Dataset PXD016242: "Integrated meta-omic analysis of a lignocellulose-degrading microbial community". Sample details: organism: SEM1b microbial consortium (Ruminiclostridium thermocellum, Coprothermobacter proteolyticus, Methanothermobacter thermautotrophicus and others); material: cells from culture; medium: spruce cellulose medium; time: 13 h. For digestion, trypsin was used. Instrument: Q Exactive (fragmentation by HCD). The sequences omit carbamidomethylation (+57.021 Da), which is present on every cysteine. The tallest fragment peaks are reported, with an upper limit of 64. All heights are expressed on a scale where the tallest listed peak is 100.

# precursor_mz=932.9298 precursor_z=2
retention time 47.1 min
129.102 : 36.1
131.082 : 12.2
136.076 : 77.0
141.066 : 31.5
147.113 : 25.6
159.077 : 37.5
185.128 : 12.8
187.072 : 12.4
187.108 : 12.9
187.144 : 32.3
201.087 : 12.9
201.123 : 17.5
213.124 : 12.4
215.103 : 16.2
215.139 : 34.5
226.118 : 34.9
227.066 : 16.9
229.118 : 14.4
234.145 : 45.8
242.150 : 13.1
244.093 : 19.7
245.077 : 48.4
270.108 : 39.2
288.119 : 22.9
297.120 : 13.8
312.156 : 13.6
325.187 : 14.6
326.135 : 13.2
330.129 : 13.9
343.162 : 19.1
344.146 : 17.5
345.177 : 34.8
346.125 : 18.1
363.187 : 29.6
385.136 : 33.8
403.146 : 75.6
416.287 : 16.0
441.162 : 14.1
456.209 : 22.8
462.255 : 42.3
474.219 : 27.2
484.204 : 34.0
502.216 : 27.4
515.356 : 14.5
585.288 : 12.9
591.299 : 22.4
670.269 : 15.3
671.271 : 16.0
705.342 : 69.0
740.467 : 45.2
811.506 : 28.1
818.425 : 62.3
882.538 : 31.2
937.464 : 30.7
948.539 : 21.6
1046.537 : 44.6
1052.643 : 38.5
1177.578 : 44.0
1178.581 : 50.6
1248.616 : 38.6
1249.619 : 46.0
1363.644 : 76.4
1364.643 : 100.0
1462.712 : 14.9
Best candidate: GTEDVDAMDILNEVESK (prob. 99%)
Formula: C76H125N19O33S
Theoretical neutral mass: 1863.8408 Da
Intensity explained: 71%
From protein: Single-stranded DNA-binding protein (ssb, B5Y875)
Location: 126-142
Taxon: Coprothermobacter proteolyticus
Fragment assignments: 129.102 -> y1-H2O, 131.082 -> a2, 141.066 -> b2-H2O, 147.113 -> y1, 159.077 -> b2, 187.072 -> internal DA, 187.108 -> internal DV-CO, 201.123 -> internal DI-CO, 215.103 -> internal DV, 227.066 -> internal ED-H2O, 229.118 -> internal DI, 234.145 -> y2, 244.093 -> internal NE, 245.077 -> internal ED, 270.108 -> b3-H2O, 288.119 -> b3, 326.135 -> internal EDV-H2O, 330.129 -> internal DVD, 343.162 -> internal NEV, 344.146 -> internal EDV, 345.177 -> y3-H2O, 346.125 -> internal TED, 363.187 -> y3, 385.136 -> b4-H2O, 403.146 -> b4, 462.255 -> y4, 474.219 -> a5, 484.204 -> b5-H2O, 502.216 -> b5, 591.299 -> y5, 670.269 -> b7-H2O, 705.342 -> y6, 818.425 -> y7, 1046.537 -> y9, 1177.578 -> y10, 1178.581 -> y10 M+1, 1248.616 -> y11, 1249.619 -> y11 M+1, 1363.644 -> y12, 1364.643 -> y12 M+1, 1462.712 -> y13